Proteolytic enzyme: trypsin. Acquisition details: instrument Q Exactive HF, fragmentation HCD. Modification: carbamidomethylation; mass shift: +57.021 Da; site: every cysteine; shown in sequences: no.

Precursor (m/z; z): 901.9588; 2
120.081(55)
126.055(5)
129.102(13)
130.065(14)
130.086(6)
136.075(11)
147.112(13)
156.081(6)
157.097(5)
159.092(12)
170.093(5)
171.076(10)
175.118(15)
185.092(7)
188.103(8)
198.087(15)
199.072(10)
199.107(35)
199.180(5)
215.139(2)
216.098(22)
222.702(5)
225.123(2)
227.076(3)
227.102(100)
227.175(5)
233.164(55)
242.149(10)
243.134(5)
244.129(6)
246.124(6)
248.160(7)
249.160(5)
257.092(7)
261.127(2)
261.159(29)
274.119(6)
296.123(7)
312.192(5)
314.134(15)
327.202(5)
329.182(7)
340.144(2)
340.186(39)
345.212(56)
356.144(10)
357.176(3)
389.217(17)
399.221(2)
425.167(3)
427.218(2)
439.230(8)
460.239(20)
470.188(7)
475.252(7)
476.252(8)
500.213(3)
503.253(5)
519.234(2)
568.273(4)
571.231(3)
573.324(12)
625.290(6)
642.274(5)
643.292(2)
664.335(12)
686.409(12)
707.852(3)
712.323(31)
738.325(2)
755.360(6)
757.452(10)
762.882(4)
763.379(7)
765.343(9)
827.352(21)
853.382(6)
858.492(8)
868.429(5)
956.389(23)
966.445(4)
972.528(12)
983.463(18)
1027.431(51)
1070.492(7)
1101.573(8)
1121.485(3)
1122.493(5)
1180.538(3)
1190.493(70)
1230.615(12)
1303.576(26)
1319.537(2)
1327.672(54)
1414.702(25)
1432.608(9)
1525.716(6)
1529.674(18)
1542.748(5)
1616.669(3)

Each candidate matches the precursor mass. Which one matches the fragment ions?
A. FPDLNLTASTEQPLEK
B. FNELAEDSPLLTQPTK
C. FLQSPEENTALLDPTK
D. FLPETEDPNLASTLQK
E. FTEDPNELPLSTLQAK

Final answer: C, FLQSPEENTALLDPTK. Per candidate, the matched b and y ions number 2 for A, 3 for B, 18 for C, 3 for D and 1 for E.

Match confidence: 99%
Fragment ions:
mz,ion
345.212,y(3)
233.164,a(2)
120.081,F immonium
1327.672,y(12)
261.159,b(2)
1414.702,y(13)
460.239,y(4)
389.217,b(3)
314.134,internal SPE
129.102,y(1)-H2O
147.112,y(1)
573.324,y(5)
972.528,y(9)
686.409,y(6)
664.335,y(12)++
757.452,y(7)
356.144,internal PEE
476.252,b(4)
1101.573,y(10)
858.492,y(8)
248.160,y(2)
763.379,y(14)-NH3++
296.123,internal SPE-H2O
329.182,internal LQS
470.188,internal PEEN
130.086,y(1)-NH3
1525.716,y(14)-NH3
327.202,y(3)-H2O
642.274,internal PEENTA
1542.748,y(14)
762.882,y(14)-H2O++
707.852,y(13)++
571.231,internal PEENT
427.218,internal LDPT